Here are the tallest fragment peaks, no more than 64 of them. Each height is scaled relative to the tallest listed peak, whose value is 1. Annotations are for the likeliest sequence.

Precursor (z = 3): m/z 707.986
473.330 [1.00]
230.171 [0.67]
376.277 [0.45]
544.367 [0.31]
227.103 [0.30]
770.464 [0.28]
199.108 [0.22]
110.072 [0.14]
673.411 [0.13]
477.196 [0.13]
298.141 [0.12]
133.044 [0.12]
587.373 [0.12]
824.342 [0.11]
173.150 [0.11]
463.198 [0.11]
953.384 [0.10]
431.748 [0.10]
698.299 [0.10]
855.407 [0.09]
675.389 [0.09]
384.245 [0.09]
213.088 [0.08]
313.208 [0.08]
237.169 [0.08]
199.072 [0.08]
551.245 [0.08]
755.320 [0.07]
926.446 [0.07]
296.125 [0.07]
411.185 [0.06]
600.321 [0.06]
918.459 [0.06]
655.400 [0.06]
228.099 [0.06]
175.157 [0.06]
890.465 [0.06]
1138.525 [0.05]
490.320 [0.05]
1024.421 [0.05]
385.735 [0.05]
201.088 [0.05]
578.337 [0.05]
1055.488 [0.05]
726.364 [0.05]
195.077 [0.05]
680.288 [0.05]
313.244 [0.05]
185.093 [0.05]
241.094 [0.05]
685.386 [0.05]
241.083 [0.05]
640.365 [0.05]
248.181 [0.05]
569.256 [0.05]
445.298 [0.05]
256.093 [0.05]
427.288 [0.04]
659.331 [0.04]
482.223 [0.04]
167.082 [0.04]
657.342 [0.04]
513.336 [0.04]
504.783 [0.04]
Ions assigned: internal-TP 199.108, internal-EA 201.088, internal-PE 227.103, tag ion 230.171, y2^2 237.169, internal-PEA 298.141, y1 376.277, b2-98 384.245, y5^2 385.735, b1 411.185, y2 473.330, b2 482.223, y3 544.367, b3-18 551.245, b3 569.256, b4-98 600.321, y4-18 655.400, b5-98 657.342, y4 673.411, b4-18 680.288, b4 698.299, b5 755.320, y5 770.464, b6-98 824.342, b7-98 953.384, b8-98 1024.421
What it could be:
1. [TMT6plex]-T[Phospho]ASEGS[Phospho]EAETPEAPK[TMT6plex], probability 0.98
Modified residues: a TMT 6/10/11-plex tag on the N-terminus, phosphorylation on T1, phosphorylation on S6 and a TMT 6/10/11-plex tag on K15 | Intensity explained: 64% | Protein's organism: Mus musculus | Measured neutral mass: 2120.936 Da | Residues whose order the peaks leave open: S6-T10

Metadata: In terms of species, the sample is from Mus musculus. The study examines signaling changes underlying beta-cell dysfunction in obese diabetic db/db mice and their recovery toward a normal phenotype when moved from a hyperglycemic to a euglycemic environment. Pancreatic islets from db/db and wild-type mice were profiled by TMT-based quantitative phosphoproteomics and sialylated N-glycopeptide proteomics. Experimental condition: strain: C57BL/6J; material: pancreatic islets.